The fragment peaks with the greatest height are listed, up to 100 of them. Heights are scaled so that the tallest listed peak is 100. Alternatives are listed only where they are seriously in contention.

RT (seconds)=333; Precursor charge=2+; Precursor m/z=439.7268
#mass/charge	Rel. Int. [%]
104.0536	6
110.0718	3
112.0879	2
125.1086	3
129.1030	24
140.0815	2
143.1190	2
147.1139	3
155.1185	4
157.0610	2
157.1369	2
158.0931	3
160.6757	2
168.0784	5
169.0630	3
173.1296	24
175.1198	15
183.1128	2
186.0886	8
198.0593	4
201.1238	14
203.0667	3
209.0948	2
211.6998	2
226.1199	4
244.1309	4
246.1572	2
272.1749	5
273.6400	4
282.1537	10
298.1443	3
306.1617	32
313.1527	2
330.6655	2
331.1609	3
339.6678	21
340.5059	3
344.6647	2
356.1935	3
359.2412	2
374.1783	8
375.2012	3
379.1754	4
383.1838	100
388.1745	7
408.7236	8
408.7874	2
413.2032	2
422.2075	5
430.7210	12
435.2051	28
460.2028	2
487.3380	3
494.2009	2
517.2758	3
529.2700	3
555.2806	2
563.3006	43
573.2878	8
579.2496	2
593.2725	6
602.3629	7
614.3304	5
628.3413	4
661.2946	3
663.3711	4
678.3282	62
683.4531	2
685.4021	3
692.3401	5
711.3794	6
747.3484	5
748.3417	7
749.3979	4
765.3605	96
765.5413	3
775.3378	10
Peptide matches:
1. LSDKEMR	99%
Modified residues: none | Formula: C35H63N11O13S | Error: +7.2 ppm | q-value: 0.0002 | Protein's organism: Acididesulfobacillus acetoxydans | Neutral mass: 877.439 Da | Order not shown by the fragments: none
Peak assignments: 104.05 imm M; 112.09 imm R-NH3; 158.09 y_1-NH3; 173.13 a_2; 175.12 y_1; 183.11 b_2-H2O; 201.12 b_2; 203.07 internal-SD; 244.13 internal-DK; 273.64 y_4-NH3++; 282.15 y_4++; 298.14 b_3-H2O; 306.16 y_2; 313.15 internal-SDK-H2O; 330.67 y_5-H2O++; 331.16 internal-SDK; 339.67 y_5++; 374.18 y_6-H2O++; 383.18 y_6++; 430.72 precursor-H2O++; 435.21 y_3; 555.28 b_5-H2O; 563.30 y_4; 573.29 b_5; 661.29 y_5-NH3; 678.33 y_5; 747.35 y_6-H2O; 765.36 y_6
Apparently also in the isolation window: MM(ox)DKIAR [z=2] - 246.16 y_2; 359.24 y_3; 487.34 y_4; 602.36 y_5; 749.40 y_6

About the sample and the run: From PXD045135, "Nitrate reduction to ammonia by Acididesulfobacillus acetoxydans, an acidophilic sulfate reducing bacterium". Species sampled: Acididesulfobacillus acetoxydans. Acididesulfobacillus acetoxydans, an acidophilic sulfate reducer, was grown with nitrate or sulfate as electron acceptor to find enzymes of dissimilatory nitrate reduction to ammonium. Comparative proteomics of four biological replicates per condition was performed. Sample details: strain: DSM 29876; material: cells; medium: anoxic basal medium with glycerol and yeast extract; time: mid-exponential phase; treatment: nitrate as electron acceptor (20 mM nitrate). The digestion used trypsin. Instrument = Orbitrap Exploris 480; fragmentation = HCD.